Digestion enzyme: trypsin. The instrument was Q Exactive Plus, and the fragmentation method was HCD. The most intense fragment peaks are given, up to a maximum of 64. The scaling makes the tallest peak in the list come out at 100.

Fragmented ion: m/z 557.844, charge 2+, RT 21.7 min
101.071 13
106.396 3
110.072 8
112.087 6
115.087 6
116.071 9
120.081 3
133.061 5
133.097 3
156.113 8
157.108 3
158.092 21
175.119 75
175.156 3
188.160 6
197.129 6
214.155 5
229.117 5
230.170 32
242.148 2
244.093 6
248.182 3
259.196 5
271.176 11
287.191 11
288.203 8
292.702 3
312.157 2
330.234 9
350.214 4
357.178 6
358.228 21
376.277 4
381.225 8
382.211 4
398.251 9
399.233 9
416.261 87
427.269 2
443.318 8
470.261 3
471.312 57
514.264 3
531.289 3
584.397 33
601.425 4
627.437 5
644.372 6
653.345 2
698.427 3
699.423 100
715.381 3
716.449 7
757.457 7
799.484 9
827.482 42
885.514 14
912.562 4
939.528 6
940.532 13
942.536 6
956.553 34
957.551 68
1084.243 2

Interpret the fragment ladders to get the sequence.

The neutral mass is 1113.673 Da for the 2+ precursor at m/z 557.844.

y fragments, read from the C-terminus, starting with one water and one proton (19.018):
y1 175.119: +156.101 = R
y2 288.203: +113.084 = L/I
y3 416.261: +128.058 = Q
y4 531.289: +115.028 = D
y5 644.372: +113.083 = L/I
y6 757.457: +113.085 = L/I
Last y ion to MH+: 357.22 = maybe Q, or A + G, after taking off the terminal +229.16; order not shown

b ions read from the N-terminal end; the starting point is a proton (1.007):
b1 287.191: +286.184 = G with the terminal +229.16
b2 358.228: +71.037 = A
b3 471.312: +113.084 = L/I
b4 584.397: +113.085 = L/I
b5 699.423: +115.026 = D
b6 827.482: +128.059 = Q
Taking water and the last b ion from MH+ leaves 269.19 = maybe L/I + R; order not shown

The match is the peptide [TMT6plex]-GALLDQIR. Its calculated mass is 1113.671 Da. These steps cannot tell L from I.

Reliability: 0.99
Matched peaks: 699.423 b(5), 416.261 y(3), 175.119 y(1), 471.312 b(3), 827.482 b(6), 584.397 b(4), 230.170 cleaved tag, 158.092 y(1)-NH3, 358.228 b(2), 101.071 immonium Q, 287.191 b(1), 271.176 y(2)-NH3, 398.251 y(3)-H2O, 799.484 a(6), 330.234 a(2), 399.233 y(3)-NH3, 443.318 a(3), 288.203 y(2), 757.457 y(6), 644.372 y(5), 112.087 immonium R-NH3, 244.093 internal-DQ, 357.178 internal-LDQ, 229.117 internal-LD, 214.155 internal-QI-CO, 259.196 a(1), 531.289 y(4), 157.108 y(1)-H2O, 470.261 internal-LLDQ, 514.264 y(4)-NH3, 242.148 internal-QI